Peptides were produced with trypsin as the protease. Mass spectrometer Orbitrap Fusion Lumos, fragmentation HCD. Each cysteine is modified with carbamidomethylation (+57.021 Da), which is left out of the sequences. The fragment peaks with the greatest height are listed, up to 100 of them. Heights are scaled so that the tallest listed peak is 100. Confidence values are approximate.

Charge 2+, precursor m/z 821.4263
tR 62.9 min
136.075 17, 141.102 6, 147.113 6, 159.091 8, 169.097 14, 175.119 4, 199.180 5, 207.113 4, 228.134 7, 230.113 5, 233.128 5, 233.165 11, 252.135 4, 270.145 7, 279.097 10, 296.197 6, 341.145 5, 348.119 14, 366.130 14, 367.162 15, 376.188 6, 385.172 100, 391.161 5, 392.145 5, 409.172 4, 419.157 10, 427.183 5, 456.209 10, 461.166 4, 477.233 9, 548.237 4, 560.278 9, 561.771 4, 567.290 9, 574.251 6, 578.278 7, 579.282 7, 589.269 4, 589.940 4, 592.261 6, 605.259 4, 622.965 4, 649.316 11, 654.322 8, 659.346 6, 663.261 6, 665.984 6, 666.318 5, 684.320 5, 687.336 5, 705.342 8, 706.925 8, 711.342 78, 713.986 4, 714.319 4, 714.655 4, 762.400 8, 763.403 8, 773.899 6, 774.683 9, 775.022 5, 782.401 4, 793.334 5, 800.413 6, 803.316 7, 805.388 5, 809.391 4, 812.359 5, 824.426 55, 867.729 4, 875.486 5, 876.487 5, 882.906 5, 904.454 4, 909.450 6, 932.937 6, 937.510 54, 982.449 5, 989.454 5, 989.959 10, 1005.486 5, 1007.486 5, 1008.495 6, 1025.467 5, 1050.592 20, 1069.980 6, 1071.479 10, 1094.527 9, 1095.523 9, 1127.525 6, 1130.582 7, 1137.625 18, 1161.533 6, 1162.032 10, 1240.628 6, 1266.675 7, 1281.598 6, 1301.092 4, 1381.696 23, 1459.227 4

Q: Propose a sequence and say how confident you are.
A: LFDESILIGSGYTAR
Match confidence: 0.99

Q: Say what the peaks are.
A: [(175.119, "y1 +R"), (567.290, "y5"), (654.322, "y6 +S"), (711.342, "y7 +G"), (824.426, "y8 +I"), (937.510, "y9 +L"), (1050.592, "y10 +I"), (1137.625, "y11 +S"), (1266.675, "y12 +E"), (1381.696, "y13 +D"), (376.188, "b3 +LFD"), (592.261, "b5 +ES"), (705.342, "b6 +I"), (574.251, "b5-H2O"), (687.336, "b6-H2O"), (800.413, "b7-H2O"), (233.165, "a2"), (392.145, "internal-FDE"), (409.172, "internal-SGYT"), (136.075, "Imm-Y")]
Probably co-isolated: SNNTSKPSHSVDAHTAEVNCLSFNPYSEFILATGSADK (5+), giving y1 147.113, y5 477.233, y6 578.278, y7 649.316, y8 762.400, y9 875.486